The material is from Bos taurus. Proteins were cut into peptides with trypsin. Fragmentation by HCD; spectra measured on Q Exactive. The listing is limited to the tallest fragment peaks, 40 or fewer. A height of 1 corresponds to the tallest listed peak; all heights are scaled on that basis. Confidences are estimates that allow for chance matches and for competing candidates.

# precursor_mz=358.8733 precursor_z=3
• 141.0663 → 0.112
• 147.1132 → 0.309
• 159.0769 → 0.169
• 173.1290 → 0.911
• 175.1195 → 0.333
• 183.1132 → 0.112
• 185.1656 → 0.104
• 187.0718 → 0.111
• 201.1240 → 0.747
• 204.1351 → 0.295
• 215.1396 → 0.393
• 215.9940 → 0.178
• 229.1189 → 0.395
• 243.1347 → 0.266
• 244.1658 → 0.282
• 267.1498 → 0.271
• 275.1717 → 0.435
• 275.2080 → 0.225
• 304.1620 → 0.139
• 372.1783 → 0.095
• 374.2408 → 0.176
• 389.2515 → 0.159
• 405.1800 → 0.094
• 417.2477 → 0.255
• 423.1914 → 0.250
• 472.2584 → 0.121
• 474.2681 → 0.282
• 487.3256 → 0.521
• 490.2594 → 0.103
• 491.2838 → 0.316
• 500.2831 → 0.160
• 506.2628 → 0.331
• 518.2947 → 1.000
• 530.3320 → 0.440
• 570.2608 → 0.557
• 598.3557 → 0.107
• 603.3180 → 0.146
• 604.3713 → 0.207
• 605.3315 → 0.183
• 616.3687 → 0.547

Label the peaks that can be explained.
215.14 (a2), 491.28 (y4), 147.11 (y1), 243.13 (b2), 275.21 (y2), 604.37 (y5), 472.26 (y8-H2O 2+), 372.18 (b3)

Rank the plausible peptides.
LEEVLTDKK
Probability: 0.99

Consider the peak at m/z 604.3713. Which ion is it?
The peak at m/z 604.3713 is the ion y5, which here means the last 5 residues (LTDKK), charge 1+.

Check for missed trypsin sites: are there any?
Yes; the enzyme missed 1, after K8.